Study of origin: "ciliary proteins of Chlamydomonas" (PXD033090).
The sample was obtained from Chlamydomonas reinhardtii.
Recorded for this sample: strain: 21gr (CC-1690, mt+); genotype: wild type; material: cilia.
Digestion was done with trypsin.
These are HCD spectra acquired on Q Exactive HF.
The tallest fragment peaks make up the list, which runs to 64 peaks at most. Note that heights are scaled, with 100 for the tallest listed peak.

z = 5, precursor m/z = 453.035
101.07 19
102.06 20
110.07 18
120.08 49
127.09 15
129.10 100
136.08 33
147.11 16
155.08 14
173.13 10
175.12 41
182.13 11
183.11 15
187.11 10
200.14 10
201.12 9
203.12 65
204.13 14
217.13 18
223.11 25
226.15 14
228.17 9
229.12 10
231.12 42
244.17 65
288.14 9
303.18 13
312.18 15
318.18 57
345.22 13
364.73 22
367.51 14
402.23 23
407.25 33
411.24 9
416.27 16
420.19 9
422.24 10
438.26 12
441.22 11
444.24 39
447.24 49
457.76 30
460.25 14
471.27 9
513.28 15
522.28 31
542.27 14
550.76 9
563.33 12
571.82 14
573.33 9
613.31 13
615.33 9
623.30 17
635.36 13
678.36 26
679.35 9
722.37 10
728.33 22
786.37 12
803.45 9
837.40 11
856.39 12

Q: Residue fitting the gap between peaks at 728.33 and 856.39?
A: The difference is 128.06, which corresponds to glutamine (Q), residue mass 128.06.

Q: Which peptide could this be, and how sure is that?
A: VKPTHALQASAGPFQDATEHR
Assignment confidence: 0.99

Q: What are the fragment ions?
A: imm Q = 101.07 | imm E = 102.06 | imm H = 110.07 | imm F = 120.08 | y1 = 175.12 | b2 = 228.17 | y2 = 312.18 | y9^3 = 367.51 | y7-NH3^2 = 420.19 | b8^2 = 438.26 | y3 = 441.22 | y4 = 542.27 | y9^2 = 550.76 | b5 = 563.33 | y5 = 613.31 | y6 = 728.33 | y7 = 856.39
Probable co-eluting peptide: RIHLDVSYEPK (3+, m/z 452.92): y1 = 147.11 | y2 = 244.17 | b3 = 407.25 | y5 = 623.30 | b5 = 635.36 | y6 = 722.37 | y7 = 837.40